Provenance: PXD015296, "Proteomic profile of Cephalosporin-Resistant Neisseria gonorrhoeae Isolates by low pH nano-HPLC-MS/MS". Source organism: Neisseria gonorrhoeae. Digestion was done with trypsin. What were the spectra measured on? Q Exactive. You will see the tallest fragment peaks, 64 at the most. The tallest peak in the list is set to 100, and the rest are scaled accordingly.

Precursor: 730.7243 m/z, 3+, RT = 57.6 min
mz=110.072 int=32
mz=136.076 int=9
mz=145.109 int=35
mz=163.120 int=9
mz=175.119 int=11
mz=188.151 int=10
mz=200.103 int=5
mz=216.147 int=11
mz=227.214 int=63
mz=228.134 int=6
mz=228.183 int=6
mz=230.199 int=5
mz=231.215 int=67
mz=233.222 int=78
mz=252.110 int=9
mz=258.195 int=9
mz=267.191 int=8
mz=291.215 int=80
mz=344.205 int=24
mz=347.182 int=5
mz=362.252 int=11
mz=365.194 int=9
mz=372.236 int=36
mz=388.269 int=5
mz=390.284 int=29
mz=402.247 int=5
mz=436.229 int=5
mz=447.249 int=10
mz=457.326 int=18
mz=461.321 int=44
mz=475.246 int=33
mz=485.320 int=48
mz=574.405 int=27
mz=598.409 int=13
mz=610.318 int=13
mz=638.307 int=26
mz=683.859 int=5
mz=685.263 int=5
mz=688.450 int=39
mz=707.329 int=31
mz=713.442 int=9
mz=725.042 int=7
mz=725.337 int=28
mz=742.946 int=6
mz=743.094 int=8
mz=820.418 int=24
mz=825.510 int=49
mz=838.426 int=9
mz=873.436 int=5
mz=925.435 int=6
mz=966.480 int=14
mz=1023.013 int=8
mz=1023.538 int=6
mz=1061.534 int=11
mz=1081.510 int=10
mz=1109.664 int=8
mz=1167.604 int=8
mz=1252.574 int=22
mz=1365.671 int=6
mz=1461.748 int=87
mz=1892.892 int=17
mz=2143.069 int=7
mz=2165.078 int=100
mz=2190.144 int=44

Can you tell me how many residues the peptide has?
Residue count: 17.

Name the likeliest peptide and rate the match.
1. (itraq4)-AQMYSLQDGNIHNIAVK(itraq4) - firm, 99%

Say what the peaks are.
* 110.072 = Imm-H
* 136.076 = Imm-Y
* 145.109 = intact tag
* 188.151 = a1
* 216.147 = b1
* 228.134 = internal NI
* 252.110 = internal HN
* 291.215 = y1
* 344.205 = b2
* 365.194 = internal NIH
* 390.284 = y2
* 436.229 = internal HNIA
* 447.249 = a3
* 461.321 = y3
* 475.246 = b3
* 574.405 = y4
* 610.318 = a4
* 638.307 = b4
* 688.450 = y5
* 707.329 = b5-H2O
* 725.042 = precursor-NH3 3+
* 725.337 = b5
* 820.418 = b6-H2O
* 825.510 = y6
* 838.426 = b6
* 966.480 = b7
* 1081.510 = b8
* 1109.664 = y9
* 1252.574 = b10
* 1365.671 = b11

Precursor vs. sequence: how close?
With a calculated m/z of 730.7242, the error comes to +0.2 ppm.